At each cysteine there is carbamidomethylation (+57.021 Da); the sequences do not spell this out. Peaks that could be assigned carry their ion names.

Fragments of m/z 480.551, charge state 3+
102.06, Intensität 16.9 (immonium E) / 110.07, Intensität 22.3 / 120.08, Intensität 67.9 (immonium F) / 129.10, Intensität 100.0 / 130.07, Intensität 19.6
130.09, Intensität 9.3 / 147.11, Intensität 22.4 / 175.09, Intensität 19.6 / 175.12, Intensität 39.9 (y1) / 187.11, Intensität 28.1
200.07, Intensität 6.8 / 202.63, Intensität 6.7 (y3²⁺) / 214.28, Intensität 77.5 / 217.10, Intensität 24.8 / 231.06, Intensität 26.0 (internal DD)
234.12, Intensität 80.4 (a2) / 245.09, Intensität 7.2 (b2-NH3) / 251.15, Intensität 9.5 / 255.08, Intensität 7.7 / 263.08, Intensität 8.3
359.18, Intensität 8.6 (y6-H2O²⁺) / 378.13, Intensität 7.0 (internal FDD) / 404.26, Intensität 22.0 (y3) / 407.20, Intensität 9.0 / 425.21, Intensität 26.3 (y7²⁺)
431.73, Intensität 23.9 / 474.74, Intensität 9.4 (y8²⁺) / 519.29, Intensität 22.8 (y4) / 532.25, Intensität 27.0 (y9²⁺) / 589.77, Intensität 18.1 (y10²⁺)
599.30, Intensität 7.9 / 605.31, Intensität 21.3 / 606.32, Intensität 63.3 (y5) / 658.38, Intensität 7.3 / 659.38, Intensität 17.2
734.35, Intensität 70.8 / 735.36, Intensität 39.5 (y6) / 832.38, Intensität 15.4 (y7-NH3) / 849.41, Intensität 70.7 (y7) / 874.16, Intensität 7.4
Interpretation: NFDDVNESDTKR
Confidence in the match: 99%
Mods: none; Elemental formula: C58H90N18O25; Calculated mass: 1438.6325 Da; Bonds covered: 9 of 11; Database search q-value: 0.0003; From protein: Glutamate-1-semialdehyde 2,1-aminomutase (hemL, B9LA83); Observed mass: 1438.631 Da; Order not fixed by the main ion series: N1-F2, T10-K11

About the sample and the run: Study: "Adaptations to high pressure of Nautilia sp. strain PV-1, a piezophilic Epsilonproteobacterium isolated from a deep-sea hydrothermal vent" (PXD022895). Organism(s): Nautilia sp. PV-1. Proteolysis: trypsin. MS/MS acquired on Q Exactive HF.